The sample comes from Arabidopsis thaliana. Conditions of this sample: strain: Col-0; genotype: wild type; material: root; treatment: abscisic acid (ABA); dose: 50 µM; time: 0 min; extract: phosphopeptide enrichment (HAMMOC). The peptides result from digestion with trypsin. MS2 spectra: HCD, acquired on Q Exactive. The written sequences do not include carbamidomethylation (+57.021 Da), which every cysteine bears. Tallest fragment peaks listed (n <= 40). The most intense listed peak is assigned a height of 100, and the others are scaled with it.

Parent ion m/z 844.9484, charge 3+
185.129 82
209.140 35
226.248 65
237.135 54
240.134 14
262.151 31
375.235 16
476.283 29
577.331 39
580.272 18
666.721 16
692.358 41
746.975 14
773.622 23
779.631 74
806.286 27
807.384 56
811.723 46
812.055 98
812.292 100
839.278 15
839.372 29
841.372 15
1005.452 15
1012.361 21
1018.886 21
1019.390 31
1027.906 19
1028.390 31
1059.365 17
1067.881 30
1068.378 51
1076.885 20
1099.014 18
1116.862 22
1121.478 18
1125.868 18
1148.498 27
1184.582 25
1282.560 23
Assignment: ALES[Phospho]DGDHNDT[Phospho]DS[Phospho]EDDTTLSR - moderate
Peaks accounted for: 812.29 [precursor-H3PO4³⁺]; 185.13 [b2]; 807.38 [y7]; 692.36 [y6]; 577.33 [y5]; 262.15 [y2]; 476.28 [y4]; 1125.87 [y19-H3PO4²⁺]; 375.24 [y3]; 666.72 [b12-H3PO4²⁺]; 839.28 [precursor-NH3³⁺]; 1005.45 [y9-H3PO4]